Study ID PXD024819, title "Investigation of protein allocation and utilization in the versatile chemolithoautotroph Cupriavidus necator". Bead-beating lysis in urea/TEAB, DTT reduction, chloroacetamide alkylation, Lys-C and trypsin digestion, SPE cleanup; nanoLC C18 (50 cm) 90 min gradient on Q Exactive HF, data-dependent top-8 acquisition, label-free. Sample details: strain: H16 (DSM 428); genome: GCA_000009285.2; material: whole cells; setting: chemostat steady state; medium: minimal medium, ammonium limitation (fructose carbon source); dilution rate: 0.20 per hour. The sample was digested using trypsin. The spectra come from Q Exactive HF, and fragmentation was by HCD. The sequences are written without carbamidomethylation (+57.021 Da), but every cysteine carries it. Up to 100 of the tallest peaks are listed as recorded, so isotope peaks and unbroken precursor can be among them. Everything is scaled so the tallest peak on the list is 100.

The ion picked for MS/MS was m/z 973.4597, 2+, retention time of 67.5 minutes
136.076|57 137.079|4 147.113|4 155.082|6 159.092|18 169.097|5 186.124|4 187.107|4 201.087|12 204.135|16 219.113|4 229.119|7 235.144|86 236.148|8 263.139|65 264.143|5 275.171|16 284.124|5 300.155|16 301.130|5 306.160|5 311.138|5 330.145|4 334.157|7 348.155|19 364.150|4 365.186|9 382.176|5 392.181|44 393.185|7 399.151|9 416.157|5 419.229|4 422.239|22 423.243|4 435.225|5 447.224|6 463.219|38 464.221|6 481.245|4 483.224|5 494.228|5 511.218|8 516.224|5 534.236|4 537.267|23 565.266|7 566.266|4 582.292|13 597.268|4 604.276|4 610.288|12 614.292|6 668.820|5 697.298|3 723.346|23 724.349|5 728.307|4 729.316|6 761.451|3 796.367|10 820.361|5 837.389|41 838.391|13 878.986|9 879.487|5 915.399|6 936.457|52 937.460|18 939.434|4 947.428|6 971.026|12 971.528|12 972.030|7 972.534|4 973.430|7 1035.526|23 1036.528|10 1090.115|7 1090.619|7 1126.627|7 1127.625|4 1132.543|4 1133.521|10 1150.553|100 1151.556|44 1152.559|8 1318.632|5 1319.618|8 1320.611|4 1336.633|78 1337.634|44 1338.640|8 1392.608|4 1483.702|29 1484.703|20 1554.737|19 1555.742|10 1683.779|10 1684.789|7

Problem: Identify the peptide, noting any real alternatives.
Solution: YVEAFWN(deam)VVNWDFAGK
How sure: very strong, 99%
Alternatives: -

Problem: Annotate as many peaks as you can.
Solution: [(147.113, "y1 +K"), (204.135, "y2 +G"), (275.171, "y3 +A"), (422.239, "y4 +F"), (537.267, "y5 +D"), (723.346, "y6 +W"), (837.389, "y7 +N"), (936.457, "y8 +V"), (1035.526, "y9 +V"), (1150.553, "y10 +N(deam)"), (1336.633, "y11 +W"), (668.820, "y11^2"), (1483.702, "y12 +F"), (1554.737, "y13 +A"), (1683.779, "y14 +E"), (263.139, "b2 +YV"), (392.181, "b3 +E"), (463.219, "b4 +A"), (610.288, "b5 +F"), (796.367, "b6 +W"), (186.124, "y2-H2O"), (187.107, "y2-NH3"), (820.361, "y7-NH3"), (1132.543, "y10-H2O"), (1133.521, "y10-NH3"), (1318.632, "y11-H2O"), (235.144, "a2"), (435.225, "a4"), (582.292, "a5"), (201.087, "internal-EA"), (219.113, "internal-AF"), (229.119, "internal-VE"), (300.155, "internal-VEA"), (301.130, "internal-NW"), (306.160, "internal-FW-CO"), (330.145, "internal-EAF-H2O"), (334.157, "internal-FW"), (348.155, "internal-EAF"), (416.157, "internal-NWD"), (447.224, "internal-VEAF"), (534.236, "internal-EAFW"), (136.076, "immonium Y"), (159.092, "immonium W"), (137.079, "immonium Y isotope"), (236.148, "a2 isotope"), (264.143, "b2 isotope"), (393.185, "b3 isotope"), (423.243, "y4 isotope"), (464.221, "b4 isotope"), (724.349, "y6 isotope"), (838.391, "y7 isotope"), (937.460, "y8 isotope"), (1036.528, "y9 isotope"), (1151.556, "y10 isotope"), (1152.559, "y10 2nd isotope"), (1337.634, "y11 isotope"), (1338.640, "y11 2nd isotope"), (1484.703, "y12 isotope"), (1555.742, "y13 isotope"), (1684.789, "y14 isotope")]

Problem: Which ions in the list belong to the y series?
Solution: y1, y2, y3, y4, y5, y6, y7, y8, y9, y10, y11, y12, y13 and y14.

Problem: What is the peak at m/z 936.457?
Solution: At m/z 936.457 the ion is y8, which denotes the last 8 residues (VNWDFAGK), charge 1+.